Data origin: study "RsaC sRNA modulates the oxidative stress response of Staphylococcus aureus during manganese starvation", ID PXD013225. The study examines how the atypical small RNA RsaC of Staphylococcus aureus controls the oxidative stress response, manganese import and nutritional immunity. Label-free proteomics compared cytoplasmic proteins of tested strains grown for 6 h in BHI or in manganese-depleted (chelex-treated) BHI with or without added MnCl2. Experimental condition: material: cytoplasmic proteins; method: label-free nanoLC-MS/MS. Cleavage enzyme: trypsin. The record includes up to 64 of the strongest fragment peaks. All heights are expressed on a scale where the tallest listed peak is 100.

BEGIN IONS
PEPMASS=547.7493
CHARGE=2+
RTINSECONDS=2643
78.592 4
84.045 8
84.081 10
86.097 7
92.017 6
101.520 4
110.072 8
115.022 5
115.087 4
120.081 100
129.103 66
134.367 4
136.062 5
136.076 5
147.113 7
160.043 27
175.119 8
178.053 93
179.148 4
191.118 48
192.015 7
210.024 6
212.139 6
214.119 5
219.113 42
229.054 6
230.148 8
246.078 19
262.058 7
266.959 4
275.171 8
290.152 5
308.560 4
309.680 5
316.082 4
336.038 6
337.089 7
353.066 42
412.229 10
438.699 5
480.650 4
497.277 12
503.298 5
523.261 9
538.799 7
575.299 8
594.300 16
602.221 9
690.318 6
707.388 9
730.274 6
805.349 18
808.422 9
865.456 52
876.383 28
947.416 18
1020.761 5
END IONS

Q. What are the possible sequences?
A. FAADDYHQK
Confidence in the match: confident
Alternatives: none close

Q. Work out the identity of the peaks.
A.
84.045 → imm Q-NH3
84.081 → imm K-NH3
110.072 → imm H
120.081 → imm F
129.103 → y1-H2O
136.076 → imm Y
147.113 → y1
191.118 → a2
219.113 → b2
275.171 → y2
290.152 → b3
412.229 → y3
438.699 → y7 2+
575.299 → y4
690.318 → y5
805.349 → y6
876.383 → y7
947.416 → y8
Likely also present: TKGTIAGQYR, 2+, precursor 547.80. Ions: y1 175.119, b2 230.148, y4 523.261, y5 594.300, y6 707.388, y8 865.456